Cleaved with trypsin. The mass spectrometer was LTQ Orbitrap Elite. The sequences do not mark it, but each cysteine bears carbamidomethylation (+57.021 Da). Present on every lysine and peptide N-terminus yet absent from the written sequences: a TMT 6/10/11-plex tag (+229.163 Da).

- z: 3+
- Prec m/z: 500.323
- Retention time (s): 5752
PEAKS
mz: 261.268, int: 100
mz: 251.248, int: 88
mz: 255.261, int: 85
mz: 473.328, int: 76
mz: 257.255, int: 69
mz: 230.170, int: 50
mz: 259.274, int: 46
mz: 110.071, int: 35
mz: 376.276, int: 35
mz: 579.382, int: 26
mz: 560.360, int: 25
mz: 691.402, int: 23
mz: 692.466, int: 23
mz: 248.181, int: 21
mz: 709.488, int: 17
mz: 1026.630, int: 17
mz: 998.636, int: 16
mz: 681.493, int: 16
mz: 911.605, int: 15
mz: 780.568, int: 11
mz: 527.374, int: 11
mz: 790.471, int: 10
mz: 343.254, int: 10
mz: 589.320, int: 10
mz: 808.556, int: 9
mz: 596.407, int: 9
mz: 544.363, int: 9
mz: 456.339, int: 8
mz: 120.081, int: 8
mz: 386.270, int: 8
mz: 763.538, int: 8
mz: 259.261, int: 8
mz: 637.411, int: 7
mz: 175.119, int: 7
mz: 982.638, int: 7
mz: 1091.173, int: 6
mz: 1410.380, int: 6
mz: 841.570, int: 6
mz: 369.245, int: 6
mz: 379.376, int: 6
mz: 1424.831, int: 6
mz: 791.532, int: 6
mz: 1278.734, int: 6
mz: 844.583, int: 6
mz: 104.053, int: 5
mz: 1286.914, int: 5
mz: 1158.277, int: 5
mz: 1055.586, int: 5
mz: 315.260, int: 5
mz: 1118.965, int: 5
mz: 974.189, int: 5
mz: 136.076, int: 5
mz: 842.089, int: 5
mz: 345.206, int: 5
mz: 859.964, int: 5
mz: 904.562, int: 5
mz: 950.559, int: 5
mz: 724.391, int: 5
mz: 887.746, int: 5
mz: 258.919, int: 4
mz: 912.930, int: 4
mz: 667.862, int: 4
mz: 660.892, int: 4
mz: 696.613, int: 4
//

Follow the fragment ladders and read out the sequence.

The precursor, m/z 500.323 with charge state 3+, has neutral mass 1497.947 Da.

The y series goes from the C-terminus, and its starting value is water plus a proton (19.018):
y1 376.276: +357.258 = K(+229.16)
y2 473.328: +97.052 = P
y3 560.360: +87.032 = S
y4 691.402: +131.042 = M
y5 790.471: +99.069 = V
Intact peptide (MH+) less the final y ion: 708.48 = a gap that this step does not resolve

Reading from the N-terminal end, the b series starts at a proton (1.007):
b1 386.270: +385.263 = R with the terminal +229.16
b3 596.407: +210.137 = a mass that would fit L/I + P
b4 709.488: +113.081 = L/I
b5 808.556: +99.068 = V
b7 1026.630: +218.074 = a mass that would fit A + M(+15.99), or M + S
Delta mass, final b ion to full peptide (MH+ minus water): 454.31 = a mass that would fit K(+229.16) + P

Result: R[gap 210.137]LVMSPK, incomplete where a mass is shown. L stands for leucine or isoleucine, which have the same mass.

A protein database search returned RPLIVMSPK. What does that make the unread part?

Gap 210.137 -> PL (210.137)
Total: 1497.947 Da calculated, 1497.947 Da from the precursor.

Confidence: near certain, 99%
Fragment matches:
| m/z | ion |
|---|---|
| 473.33 | y2 |
| 230.17 | tag ion |
| 376.28 | y1 |
| 579.38 | b3-NH3 |
| 560.36 | y3 |
| 691.40 | y4 |
| 692.47 | b4-NH3 |
| 709.49 | b4 |
| 1026.63 | b7 |
| 998.64 | y7-H2O |
| 681.49 | a4 |
| 780.57 | a5 |
| 790.47 | y5 |
| 808.56 | b5 |
| 596.41 | b3 |
| 386.27 | b1 |
| 791.53 | b5-NH3 |
| 104.05 | imm(M) |